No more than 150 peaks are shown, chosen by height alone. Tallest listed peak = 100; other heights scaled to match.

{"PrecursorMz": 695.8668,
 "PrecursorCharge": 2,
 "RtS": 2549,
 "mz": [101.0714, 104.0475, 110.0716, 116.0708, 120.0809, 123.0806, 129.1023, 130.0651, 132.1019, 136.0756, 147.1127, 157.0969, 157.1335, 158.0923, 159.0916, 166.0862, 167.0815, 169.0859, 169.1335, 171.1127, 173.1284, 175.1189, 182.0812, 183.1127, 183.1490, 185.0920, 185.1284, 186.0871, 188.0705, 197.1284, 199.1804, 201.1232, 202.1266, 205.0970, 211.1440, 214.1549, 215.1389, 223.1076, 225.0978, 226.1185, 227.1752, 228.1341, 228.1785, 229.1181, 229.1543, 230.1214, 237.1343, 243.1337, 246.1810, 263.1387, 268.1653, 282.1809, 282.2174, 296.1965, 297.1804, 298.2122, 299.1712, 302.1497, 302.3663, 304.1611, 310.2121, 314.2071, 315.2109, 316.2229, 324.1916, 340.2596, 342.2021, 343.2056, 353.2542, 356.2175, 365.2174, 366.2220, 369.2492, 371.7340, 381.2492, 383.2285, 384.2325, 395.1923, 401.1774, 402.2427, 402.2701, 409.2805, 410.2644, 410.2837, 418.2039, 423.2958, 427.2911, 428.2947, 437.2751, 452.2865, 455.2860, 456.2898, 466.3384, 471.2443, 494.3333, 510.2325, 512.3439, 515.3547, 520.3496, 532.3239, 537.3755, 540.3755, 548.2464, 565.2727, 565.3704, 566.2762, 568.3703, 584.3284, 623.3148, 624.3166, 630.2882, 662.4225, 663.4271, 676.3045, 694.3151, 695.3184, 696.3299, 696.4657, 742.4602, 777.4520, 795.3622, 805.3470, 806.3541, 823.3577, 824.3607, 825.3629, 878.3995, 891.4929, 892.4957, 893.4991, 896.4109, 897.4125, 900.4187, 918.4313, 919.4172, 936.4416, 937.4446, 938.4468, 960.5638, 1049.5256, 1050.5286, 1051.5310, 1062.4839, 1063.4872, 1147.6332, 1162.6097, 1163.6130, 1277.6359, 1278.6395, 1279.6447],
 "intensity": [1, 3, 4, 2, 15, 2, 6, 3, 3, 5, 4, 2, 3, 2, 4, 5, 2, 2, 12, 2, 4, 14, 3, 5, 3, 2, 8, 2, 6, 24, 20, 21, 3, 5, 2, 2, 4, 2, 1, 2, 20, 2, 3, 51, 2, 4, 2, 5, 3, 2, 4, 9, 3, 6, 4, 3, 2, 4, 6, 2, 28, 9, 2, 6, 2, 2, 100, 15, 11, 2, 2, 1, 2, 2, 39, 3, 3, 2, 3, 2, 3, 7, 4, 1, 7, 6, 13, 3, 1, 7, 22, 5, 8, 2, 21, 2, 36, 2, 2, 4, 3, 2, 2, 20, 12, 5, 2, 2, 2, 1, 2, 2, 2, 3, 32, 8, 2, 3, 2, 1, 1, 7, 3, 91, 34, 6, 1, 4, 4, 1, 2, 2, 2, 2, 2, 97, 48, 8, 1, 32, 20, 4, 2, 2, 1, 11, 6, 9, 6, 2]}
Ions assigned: y1 = 175.1189, y2 = 304.1611, y3 = 418.2039, y4 = 565.2727, y6 = 823.3577, y7 = 936.4416, y8 = 1049.5256, y9 = 1162.6097, y10 = 1277.6359, b2 = 229.1181, b3 = 342.2021, b4 = 455.2860, b5 = 568.3703, y1-NH3 = 158.0923, y3-NH3 = 401.1774, y4-NH3 = 548.2464, y5-H2O = 676.3045, y6-H2O = 805.3470, y7-H2O = 918.4313, y7-NH3 = 919.4172, b3-H2O = 324.1916, b4-H2O = 437.2751, a2 = 201.1232, a3 = 314.2071, a4 = 427.2911, a5 = 540.3755, internal LL-CO = 199.1804, internal IE-CO = 215.1389, internal LL = 227.1752, internal IE = 243.1337, internal LLI = 340.2596, internal LIE = 356.2175, immonium F = 120.0809, a2 13C = 202.1266, internal LL 13C = 228.1785, b2 13C = 230.1214, a3 13C = 315.2109, b3 13C = 343.2056, a4 13C = 428.2947, b4 13C = 456.2898, y4 13C = 566.2762, y6-H2O 13C = 806.3541, y6 13C = 824.3607, y6 13C2 = 825.3629, y7 13C = 937.4446, y7 13C2 = 938.4468, y8 13C = 1050.5286, y8 13C2 = 1051.5310, y9 13C = 1163.6130, y10 13C = 1278.6395, y10 13C2 = 1279.6447
Proposed sequence: IDLLIEEFNER, probability 0.99
Formula: C62H99N15O21; Calculated monoisotopic mass: 1389.7140 Da; Precursor mass error: +3.6 ppm; Backbone bonds with an ion: 9 of 10; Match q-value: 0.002; Residues whose order the peaks leave open: none

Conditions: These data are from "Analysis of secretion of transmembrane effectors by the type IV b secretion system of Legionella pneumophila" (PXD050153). Source species: Legionella pneumophila. Cleaved with trypsin. The mass spectrometer used was Q Exactive, with HCD as the fragmentation method.